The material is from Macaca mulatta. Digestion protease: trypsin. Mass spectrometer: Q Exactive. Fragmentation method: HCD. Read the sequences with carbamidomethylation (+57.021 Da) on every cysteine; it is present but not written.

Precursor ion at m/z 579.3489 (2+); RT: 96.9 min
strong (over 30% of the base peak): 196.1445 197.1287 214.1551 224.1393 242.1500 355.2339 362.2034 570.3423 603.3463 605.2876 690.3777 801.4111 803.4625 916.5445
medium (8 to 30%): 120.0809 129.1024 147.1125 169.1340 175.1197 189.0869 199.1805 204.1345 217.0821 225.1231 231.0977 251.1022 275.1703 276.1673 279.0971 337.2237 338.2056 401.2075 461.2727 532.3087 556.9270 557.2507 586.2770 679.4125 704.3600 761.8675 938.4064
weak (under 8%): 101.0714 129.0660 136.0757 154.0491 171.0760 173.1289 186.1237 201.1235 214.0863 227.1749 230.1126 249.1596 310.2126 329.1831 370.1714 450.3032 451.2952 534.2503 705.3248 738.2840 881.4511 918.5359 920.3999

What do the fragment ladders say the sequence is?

Taking the precursor at m/z 579.3489 with its charge of 2+, we get a neutral mass of 1156.683 Da.

y series, C-terminal residue first, counted from water plus a proton (19.018):
y1 147.1125: +128.0947 = K
y2 204.1345: +57.0220 = G
y3 275.1703: +71.0358 = A
y4 362.2034: +87.0331 = S
y5 461.2727: +99.0693 = V
y6 532.3087: +71.0360 = A
y7 603.3463: +71.0376 = A
y8 690.3777: +87.0314 = S
y9 803.4625: +113.0848 = L/I
y10 916.5445: +113.0820 = L/I
Subtracting the last y ion from MH+: 241.15 = a gap that fits L/I + Q (order open)

b ladder, starting at 1.007 for a proton, read from the N-terminus:
b2 242.1500: +241.1427 = a gap that fits L/I + Q (order open)
b3 355.2339: +113.0839 = L/I

Result: (241.1427 Da)LLSAAVSAGK, incomplete where a mass is shown. Mass does not tell L from I, so L stands for either.

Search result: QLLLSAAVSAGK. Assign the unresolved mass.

QL weighs 241.143, for the gap of 241.1427.
Total: 1156.682 Da calculated, 1156.683 Da from the precursor.

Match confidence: secure, 99%
What each peak is:
147.1125	y_1
204.1345	y_2
275.1703	y_3
362.2034	y_4
461.2727	y_5
532.3087	y_6
603.3463	y_7
690.3777	y_8
803.4625	y_9
916.5445	y_10
242.1500	b_2
355.2339	b_3
129.1024	y_1-H2O
186.1237	y_2-H2O
224.1393	b_2-H2O
225.1231	b_2-NH3
337.2237	b_3-H2O
338.2056	b_3-NH3
450.3032	b_4-H2O
451.2952	b_4-NH3
679.4125	b_7-H2O
101.0714	a_1
214.1551	a_2
570.3423	parent-H2O^2
129.0660	internal-AG
173.1289	internal-LS-CO
199.1805	internal-LL-CO
201.1235	internal-LS
227.1749	internal-LL
230.1126	internal-SAA
329.1831	internal-SAAV